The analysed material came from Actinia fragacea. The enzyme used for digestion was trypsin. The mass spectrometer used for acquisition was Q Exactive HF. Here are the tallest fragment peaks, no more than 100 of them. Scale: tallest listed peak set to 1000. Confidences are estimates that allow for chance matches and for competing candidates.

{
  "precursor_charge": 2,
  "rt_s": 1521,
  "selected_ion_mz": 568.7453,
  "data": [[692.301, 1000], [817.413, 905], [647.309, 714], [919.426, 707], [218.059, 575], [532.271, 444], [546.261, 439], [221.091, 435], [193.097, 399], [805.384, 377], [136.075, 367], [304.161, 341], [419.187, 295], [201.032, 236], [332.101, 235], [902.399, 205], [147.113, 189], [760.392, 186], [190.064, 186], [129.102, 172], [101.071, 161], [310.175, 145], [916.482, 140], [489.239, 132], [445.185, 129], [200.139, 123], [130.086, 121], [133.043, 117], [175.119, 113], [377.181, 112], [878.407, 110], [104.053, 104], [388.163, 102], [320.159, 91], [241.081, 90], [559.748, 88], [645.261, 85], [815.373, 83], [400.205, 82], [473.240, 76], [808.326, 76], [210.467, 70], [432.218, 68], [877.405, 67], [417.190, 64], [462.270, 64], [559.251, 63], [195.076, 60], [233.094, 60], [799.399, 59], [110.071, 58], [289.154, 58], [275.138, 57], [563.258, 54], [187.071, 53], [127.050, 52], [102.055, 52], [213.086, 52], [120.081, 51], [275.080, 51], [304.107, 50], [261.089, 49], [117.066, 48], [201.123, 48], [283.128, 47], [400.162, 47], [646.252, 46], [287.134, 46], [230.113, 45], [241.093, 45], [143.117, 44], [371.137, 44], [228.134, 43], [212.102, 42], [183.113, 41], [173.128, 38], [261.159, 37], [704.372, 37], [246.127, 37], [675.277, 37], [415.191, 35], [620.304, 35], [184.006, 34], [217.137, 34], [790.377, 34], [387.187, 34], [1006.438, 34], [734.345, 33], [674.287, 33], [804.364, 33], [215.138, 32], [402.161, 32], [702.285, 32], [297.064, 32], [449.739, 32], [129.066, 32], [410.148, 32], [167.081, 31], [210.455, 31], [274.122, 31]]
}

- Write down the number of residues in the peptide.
  A total of 9 residues.

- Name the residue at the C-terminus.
  Residue: glutamate (E).

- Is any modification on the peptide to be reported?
  Yes, it has carbamidomethylation on C2 and carbamidomethylation on C5.

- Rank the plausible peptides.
  GC(cam)NLC(cam)IDRE
ID confidence: 99%

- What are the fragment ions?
  imm(E) 102.055
imm(C(cam)) 133.043
a2 190.064
b2 218.059
y2-NH3 287.134
a3 304.107
y2 304.161
b3 332.101
internal C(cam)NL 388.163
y3-NH3 402.161
a4 417.190
y3 419.187
b4 445.185
y4 532.271
y5-H2O 674.287
y5-NH3 675.277
y5 692.301
y6 805.384
y7-NH3 902.399
y7 919.426

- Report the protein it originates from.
  Uncharacterized protein ZK643.6-like (LOC116300132, A0A6P8I9R6, Actinia tenebrosa), residues 150 to 158.

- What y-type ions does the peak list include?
  y2, y3, y4, y5, y6 and y7.

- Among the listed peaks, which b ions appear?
  b2, b3 and b4.

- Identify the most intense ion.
  You are looking at y5 at m/z 692.301, which corresponds to the last 5 residues (CIDRE), charge 1+.